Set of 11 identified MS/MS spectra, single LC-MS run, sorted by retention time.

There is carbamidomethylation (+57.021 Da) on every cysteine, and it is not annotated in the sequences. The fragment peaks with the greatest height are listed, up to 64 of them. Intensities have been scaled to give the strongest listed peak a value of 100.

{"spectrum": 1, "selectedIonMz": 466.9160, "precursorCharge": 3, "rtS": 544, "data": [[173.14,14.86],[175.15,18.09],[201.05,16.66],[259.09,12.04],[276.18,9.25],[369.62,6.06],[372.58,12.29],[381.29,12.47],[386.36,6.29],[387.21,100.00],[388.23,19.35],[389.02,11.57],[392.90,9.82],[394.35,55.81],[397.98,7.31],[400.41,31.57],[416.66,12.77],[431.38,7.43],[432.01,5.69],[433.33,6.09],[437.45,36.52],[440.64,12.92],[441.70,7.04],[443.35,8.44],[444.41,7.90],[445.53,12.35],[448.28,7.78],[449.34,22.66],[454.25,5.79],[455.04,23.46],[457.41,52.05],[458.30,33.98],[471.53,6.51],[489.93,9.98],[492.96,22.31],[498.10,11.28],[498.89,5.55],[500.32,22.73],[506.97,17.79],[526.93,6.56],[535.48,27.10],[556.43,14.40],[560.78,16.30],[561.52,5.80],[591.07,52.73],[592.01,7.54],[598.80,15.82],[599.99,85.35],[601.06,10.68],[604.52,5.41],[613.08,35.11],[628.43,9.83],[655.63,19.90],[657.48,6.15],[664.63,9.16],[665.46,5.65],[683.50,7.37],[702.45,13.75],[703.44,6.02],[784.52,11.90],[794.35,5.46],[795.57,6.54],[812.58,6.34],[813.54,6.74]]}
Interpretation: AEEKKANQLPDR - very high, 99%
Peak labels: 175.15 y1 +R, 387.21 y3 +PD, 500.32 y4 +L, 628.43 y5 +Q, 813.54 y7 +AN, 471.53 y8(2+) +K, 535.48 y9(2+) +K, 599.99 y10(2+) +E, 400.41 y10(3+), 664.63 y11(2+) +E, 201.05 b2 +AE, 657.48 b6, 386.36 b7(2+) +N, 506.97 b9(2+) +QL, 613.08 b11(2+) +PD, 173.14 a2, 388.23 y3+i

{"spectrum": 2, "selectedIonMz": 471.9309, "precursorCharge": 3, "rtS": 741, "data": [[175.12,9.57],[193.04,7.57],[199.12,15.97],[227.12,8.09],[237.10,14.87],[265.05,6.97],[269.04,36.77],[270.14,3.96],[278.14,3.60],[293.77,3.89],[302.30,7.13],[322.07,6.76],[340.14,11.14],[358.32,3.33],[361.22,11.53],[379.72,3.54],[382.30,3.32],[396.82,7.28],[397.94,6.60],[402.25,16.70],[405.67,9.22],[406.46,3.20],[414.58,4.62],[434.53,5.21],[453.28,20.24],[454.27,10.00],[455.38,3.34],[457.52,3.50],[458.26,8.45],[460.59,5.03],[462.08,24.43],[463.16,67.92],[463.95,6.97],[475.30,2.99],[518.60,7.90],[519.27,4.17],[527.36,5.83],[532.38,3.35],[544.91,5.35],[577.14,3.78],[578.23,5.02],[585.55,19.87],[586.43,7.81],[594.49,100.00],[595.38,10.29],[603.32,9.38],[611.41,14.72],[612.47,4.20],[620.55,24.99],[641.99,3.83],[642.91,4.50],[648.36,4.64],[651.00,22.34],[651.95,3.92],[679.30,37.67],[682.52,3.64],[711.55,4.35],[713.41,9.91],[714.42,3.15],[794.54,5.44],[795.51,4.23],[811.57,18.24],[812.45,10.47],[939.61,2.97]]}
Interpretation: LIVREAEKNADR - very high, 99%
Peak labels: 175.12 y1 +R, 361.22 y3 +AD, 475.30 y4 +N, 603.32 y5 +K, 402.25 y7(2+) +AE, 544.91 y9(2+) +RE, 594.49 y10(2+) +V, 651.00 y11(2+) +I, 227.12 b2 +LI, 611.41 b5 +VRE, 682.52 b6 +A, 811.57 b7 +E, 939.61 b8 +K, 527.36 b9(2+) +N, 620.55 b11(2+) +AD, 585.55 y10-H2O(2+), 199.12 a2, 612.47 b5+i, 812.45 b7+i

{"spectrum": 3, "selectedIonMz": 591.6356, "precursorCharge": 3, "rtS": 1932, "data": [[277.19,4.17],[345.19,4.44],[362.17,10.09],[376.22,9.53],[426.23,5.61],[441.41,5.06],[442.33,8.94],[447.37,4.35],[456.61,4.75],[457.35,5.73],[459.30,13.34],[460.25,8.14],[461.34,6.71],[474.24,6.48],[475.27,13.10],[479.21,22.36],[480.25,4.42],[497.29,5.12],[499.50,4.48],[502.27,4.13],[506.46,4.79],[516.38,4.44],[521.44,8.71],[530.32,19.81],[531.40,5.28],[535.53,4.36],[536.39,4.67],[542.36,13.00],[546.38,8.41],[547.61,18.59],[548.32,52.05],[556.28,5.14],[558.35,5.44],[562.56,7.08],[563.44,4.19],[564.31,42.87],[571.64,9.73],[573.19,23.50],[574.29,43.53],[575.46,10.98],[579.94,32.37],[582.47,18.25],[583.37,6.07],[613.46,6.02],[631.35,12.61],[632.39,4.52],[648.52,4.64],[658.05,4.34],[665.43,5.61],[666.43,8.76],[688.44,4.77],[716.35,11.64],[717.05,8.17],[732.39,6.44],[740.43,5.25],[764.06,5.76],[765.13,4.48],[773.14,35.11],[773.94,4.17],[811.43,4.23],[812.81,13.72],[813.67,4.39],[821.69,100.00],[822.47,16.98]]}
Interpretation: MPLGRIDEETTANIGR - very high, 99%
Peak labels: 345.19 y3 +IGR, 459.30 y4 +N, 530.32 y5 +A, 631.35 y6 +T, 732.39 y7 +T, 716.35 y13(2+), 773.14 y14(2+) +L, 821.69 y15(2+) +P, 548.32 y15(3+), 521.44 b9(2+), 442.33 y4-NH3, 531.40 y5+i, 632.39 y6+i

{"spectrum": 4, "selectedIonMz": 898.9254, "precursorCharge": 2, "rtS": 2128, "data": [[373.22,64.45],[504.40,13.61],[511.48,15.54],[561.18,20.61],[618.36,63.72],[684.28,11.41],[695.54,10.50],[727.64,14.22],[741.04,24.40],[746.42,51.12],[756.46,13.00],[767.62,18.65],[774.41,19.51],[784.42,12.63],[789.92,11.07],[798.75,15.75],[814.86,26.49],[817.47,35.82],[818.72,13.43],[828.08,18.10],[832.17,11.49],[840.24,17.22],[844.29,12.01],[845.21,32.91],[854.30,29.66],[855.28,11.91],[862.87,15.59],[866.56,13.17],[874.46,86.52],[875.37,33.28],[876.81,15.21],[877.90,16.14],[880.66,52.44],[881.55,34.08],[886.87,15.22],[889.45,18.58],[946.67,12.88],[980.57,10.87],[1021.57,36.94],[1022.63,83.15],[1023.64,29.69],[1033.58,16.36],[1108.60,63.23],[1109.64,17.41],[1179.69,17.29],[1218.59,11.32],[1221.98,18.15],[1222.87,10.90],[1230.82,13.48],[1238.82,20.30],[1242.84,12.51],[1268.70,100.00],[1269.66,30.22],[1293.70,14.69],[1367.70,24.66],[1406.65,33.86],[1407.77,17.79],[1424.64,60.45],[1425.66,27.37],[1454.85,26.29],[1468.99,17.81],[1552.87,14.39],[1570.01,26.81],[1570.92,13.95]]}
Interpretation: AASLSVCSFGAQGGMPTR - very high, 99%
Peak labels: 373.22 y3 +PTR, 504.40 y4 +M, 618.36 y6 +GG, 746.42 y7 +Q, 817.47 y8 +A, 874.46 y9 +G, 1021.57 y10 +F, 1108.60 y11 +S, 1268.70 y12 +C, 1367.70 y13 +V, 684.28 y13(2+), 1454.85 y14 +S, 784.42 y15(2+) +L, 828.08 y16(2+) +S, 980.57 b10, 1179.69 b12 +AQ, 1293.70 b14 +GG, 1424.64 b15 +M, 1033.58 b11-H2O, 1218.59 b13-H2O, 1406.65 b15-H2O, 511.48 y10(2+) or b6-H2O, 875.37 y9+i, 1109.64 y11+i, 1269.66 y12+i, 1407.77 b15-H2O+i, 1425.66 b15+i

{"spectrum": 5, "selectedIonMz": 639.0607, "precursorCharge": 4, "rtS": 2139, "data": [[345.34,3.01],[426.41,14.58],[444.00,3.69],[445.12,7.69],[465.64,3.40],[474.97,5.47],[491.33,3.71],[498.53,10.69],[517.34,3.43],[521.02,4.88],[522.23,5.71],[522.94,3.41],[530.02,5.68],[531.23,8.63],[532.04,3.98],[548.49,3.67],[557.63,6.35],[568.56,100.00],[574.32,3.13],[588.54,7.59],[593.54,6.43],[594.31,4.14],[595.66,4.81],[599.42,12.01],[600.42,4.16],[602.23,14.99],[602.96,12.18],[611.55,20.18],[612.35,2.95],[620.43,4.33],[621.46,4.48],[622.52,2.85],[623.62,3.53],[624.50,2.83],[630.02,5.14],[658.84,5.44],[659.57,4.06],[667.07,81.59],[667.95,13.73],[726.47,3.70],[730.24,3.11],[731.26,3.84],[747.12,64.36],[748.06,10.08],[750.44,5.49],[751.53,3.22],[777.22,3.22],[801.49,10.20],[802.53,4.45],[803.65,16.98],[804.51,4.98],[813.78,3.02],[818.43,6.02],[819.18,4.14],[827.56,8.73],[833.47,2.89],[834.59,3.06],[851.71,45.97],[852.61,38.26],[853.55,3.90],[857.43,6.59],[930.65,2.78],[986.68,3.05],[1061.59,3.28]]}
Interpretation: KNFASSDTPLCPLCGSKMVDGIR - high, 90%
Peak labels: 345.34 y3 +GIR, 818.43 y7, 667.07 y12(2+), 747.12 y13(2+) +C, 498.53 y13(3+), 803.65 y14(2+) +L, 851.71 y15(2+) +P, 568.56 y15(3+), 750.44 b7, 426.41 b8(2+) +T, 1061.59 b10 +PL, 611.55 b11(2+) +C, 801.49 y7-NH3, 531.23 b5-NH3 or b10(2+), 602.23 y16(3+) or b11-H2O(2+), 751.53 b7+i, 802.53 y7-NH3+i

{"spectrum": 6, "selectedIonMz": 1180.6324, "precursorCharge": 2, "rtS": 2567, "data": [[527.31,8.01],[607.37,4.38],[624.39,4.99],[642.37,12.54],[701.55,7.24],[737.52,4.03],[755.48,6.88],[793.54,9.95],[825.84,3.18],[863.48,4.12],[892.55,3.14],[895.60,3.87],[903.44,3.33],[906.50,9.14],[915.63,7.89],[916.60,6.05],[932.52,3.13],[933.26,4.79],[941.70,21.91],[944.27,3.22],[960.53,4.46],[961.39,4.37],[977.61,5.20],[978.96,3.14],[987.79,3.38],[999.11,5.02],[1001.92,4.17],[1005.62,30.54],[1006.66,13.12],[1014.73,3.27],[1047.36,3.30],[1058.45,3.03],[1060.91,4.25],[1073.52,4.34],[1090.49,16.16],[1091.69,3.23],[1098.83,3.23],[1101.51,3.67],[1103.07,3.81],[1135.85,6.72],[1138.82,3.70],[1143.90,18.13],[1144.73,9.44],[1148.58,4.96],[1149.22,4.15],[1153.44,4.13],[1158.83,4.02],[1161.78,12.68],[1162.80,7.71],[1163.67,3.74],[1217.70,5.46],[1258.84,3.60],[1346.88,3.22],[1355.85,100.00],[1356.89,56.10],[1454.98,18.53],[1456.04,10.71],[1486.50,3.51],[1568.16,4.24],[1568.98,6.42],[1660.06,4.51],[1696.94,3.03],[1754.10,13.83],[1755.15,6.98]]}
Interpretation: SYIDKGELVPDEVTIGIVKER - very high, 99%
Peak labels: 701.55 y6, 915.63 y8 +TI, 1014.73 y9 +V, 1143.90 y10 +E, 1258.84 y11 +D, 1355.85 y12 +P, 1454.98 y13 +V, 1754.10 y16 +GEL, 941.70 y17(2+) +K, 999.11 y18(2+) +D, 607.37 b5, 793.54 b7 +GE, 906.50 b8 +L, 1005.62 b9 +V, 1217.70 b11 +PD, 1346.88 b12 +E, 1660.06 b15 +VTI, 977.61 a9, 1006.66 b9+i, 1144.73 y10+i, 1356.89 y12+i, 1456.04 y13+i, 1755.15 y16+i

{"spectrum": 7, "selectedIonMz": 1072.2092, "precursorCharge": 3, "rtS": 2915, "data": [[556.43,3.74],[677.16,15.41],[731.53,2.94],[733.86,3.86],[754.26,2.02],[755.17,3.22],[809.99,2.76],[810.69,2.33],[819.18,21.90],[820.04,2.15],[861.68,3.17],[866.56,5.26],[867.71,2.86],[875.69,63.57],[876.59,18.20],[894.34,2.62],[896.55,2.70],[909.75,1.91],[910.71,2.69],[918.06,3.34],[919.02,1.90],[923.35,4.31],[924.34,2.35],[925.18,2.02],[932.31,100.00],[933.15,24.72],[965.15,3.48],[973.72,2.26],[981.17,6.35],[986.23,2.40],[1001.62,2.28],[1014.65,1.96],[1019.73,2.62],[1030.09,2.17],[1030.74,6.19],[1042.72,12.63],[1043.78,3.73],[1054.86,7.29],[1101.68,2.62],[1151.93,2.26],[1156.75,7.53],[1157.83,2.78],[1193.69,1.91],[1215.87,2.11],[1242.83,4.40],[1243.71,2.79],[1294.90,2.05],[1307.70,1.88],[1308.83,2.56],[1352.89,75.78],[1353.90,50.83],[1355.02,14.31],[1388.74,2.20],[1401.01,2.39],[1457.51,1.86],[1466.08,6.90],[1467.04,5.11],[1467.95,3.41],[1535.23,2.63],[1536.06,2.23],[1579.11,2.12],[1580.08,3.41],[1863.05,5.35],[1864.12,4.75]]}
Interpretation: TSHMVSKAMQDAGYEIIPVNPTIDEALGVK - high, 90%
Peak labels: 731.53 y7, 1042.72 y10 +PTI, 1156.75 y11 +N, 1352.89 y13 +PV, 677.16 y13(2+), 1466.08 y14 +I, 1579.11 y15 +I, 556.43 b5, 973.72 b9, 1101.68 b10 +Q, 819.18 b15(2+), 875.69 b16(2+) +I, 1863.05 b17 +I, 932.31 b17(2+), 1030.09 b19(2+) +PV, 1242.83 b23(2+), 809.99 b15-H2O(2+), 1043.78 y10+i, 1157.83 y11+i, 1353.90 y13+i, 1467.04 y14+i, 1864.12 b17+i

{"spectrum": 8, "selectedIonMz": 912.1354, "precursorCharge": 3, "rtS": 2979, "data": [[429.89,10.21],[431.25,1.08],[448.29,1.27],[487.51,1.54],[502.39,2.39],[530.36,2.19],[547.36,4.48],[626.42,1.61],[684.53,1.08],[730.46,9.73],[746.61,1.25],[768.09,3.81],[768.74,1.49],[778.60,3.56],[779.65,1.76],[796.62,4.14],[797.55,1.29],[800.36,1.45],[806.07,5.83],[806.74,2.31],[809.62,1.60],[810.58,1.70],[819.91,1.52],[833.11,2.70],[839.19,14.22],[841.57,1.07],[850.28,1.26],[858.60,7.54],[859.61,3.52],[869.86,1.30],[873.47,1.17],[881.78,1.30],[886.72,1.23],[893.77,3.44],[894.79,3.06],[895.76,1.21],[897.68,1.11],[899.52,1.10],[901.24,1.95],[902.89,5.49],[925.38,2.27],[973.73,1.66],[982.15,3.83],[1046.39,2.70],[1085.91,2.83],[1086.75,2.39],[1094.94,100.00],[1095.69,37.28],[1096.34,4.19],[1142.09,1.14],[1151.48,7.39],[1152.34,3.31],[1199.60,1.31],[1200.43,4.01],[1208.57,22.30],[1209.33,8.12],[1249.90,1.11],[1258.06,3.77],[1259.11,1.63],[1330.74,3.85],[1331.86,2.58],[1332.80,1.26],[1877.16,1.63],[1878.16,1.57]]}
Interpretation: GYVNLPELTEKQFLEDPFRPGER - high, 90%
Peak labels: 858.60 y7, 429.89 y7(2+), 925.38 y15(2+), 1046.39 y17(2+) +EL, 1094.94 y18(2+) +P, 730.46 y18(3+), 1151.48 y19(2+) +L, 1208.57 y20(2+) +N, 806.07 y20(3+), 1258.06 y21(2+) +V, 839.19 y21(3+), 547.36 b5, 530.36 b5-NH3, 859.61 y7+i

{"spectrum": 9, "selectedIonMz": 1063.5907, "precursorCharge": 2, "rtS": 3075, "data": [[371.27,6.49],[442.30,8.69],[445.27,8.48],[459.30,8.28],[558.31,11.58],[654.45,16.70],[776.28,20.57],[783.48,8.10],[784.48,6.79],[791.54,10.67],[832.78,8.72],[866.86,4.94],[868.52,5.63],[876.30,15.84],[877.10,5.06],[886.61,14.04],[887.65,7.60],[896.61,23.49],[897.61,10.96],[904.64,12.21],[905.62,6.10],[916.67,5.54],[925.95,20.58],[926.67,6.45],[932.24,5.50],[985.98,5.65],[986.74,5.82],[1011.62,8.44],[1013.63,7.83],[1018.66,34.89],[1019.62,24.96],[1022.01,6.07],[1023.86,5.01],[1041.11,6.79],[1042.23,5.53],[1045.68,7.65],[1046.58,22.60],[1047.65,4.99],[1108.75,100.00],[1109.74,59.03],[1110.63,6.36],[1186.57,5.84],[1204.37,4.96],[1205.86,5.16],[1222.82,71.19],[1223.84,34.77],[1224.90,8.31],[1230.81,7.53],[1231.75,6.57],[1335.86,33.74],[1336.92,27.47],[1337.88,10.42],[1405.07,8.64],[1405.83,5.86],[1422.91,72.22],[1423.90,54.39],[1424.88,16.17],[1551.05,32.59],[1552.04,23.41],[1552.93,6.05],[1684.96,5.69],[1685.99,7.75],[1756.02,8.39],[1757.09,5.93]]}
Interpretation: FEVSIKSLNPDLEVIAPVR - very high, 99%
Peak labels: 371.27 y3 +PVR, 442.30 y4 +A, 654.45 y6 +VI, 783.48 y7 +E, 896.61 y8 +L, 1011.62 y9 +D, 1108.75 y10 +P, 1222.82 y11 +N, 1335.86 y12 +L, 1422.91 y13 +S, 1551.05 y14 +K, 776.28 y14(2+), 832.78 y15(2+) +I, 876.30 y16(2+) +S, 925.95 y17(2+) +V, 791.54 b7, 904.64 b8 +L, 1018.66 b9 +N, 1230.81 b11 +PD, 1684.96 b15, 1756.02 b16 +A, 1205.86 y11-NH3, 916.67 y17-H2O(2+), 445.27 b4-H2O, 558.31 b5-H2O, 886.61 b8-H2O, 897.61 y8+i, 905.62 b8+i, 1019.62 b9+i, 1109.74 y10+i, 1223.84 y11+i, 1231.75 b11+i, 1336.92 y12+i, 1423.90 y13+i, 1552.04 y14+i, 1757.09 b16+i

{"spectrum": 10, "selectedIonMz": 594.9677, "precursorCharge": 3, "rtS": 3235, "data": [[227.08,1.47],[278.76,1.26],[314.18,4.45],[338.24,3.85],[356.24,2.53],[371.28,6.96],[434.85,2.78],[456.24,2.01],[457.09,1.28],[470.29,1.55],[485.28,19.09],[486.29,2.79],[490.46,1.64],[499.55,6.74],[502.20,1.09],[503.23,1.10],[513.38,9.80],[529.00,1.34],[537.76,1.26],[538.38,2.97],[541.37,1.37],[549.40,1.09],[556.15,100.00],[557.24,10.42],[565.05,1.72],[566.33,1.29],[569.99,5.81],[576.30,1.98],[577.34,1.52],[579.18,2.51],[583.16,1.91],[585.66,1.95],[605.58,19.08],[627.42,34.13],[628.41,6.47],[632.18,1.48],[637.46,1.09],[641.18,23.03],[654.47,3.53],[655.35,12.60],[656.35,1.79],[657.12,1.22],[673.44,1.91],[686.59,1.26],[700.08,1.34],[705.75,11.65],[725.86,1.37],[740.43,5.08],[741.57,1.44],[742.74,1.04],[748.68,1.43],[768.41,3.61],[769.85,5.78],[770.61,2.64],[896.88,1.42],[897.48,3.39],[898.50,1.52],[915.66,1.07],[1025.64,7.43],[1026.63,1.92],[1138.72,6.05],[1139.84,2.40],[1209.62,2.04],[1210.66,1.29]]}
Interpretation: EDEEAVLEKIAAFYR - very high, 99%
Peak labels: 338.24 y2 +YR, 485.28 y3 +F, 627.42 y5 +AA, 314.18 y5(2+), 740.43 y6 +I, 434.85 y7(2+) +K, 499.55 y8(2+) +E, 705.75 y12(2+), 769.85 y13(2+) +E, 538.38 y4-H2O, 356.24 b3-H2O, 655.35 b6-H2O, 768.41 b7-H2O, 897.48 b8-H2O, 513.38 b9-H2O(2+), 569.99 b10-H2O(2+), 556.15 y9(2+) or y4, 605.58 y10(2+) or b11-H2O(2+), 641.18 y11(2+) or b12-H2O(2+), 486.29 y3+i, 628.41 y5+i, 656.35 b6-H2O+i, 741.57 y6+i, 898.50 b8-H2O+i

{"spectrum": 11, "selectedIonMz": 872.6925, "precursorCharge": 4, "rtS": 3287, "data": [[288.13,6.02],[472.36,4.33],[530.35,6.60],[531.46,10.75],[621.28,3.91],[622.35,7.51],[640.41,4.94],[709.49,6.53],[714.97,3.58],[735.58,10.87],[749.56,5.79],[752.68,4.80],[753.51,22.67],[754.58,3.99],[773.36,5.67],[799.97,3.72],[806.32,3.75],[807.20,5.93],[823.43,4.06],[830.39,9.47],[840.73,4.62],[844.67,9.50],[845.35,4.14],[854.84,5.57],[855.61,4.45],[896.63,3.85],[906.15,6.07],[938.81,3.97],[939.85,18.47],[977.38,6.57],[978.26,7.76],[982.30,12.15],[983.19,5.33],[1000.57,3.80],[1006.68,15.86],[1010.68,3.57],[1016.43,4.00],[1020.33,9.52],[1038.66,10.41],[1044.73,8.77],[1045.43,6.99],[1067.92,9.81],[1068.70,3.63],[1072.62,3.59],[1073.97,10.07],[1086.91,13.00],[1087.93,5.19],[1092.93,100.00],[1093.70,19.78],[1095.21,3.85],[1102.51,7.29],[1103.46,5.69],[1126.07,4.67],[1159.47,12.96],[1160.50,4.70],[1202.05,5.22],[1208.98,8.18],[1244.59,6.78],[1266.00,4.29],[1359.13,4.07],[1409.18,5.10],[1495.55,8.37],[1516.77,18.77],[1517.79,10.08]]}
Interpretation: LVGSDSLTDLAVLQISDDHVTKVANFGDSSDLR - very high, 99%
Peak labels: 288.13 y2 +LR, 823.43 y15(2+), 982.30 y18(2+) +SDD, 1038.66 y19(2+) +I, 1102.51 y20(2+) +Q, 735.58 y20(3+), 1159.47 y21(2+) +L, 1208.98 y22(2+) +V, 939.85 y26(3+), 1044.73 y29(3+) +DSL, 1073.97 y30(3+) +S, 1092.93 y31(3+) +G, 773.36 b8, 1072.62 b11 +DLA, 807.20 b16(2+)

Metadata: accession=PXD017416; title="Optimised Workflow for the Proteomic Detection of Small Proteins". Sampled organism(s): Bacillus subtilis subsp. subtilis str. 168. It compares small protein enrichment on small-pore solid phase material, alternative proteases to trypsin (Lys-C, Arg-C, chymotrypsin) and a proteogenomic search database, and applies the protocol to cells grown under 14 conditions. The sample: strain: 168 trp+; material: cells (intracellular proteins); extract: Arg-C digest; method: LTQ Orbitrap Elite, CID. Proteolysis: trypsin. Frag. method: CID. Fragment tolerance: 0.5 m/z.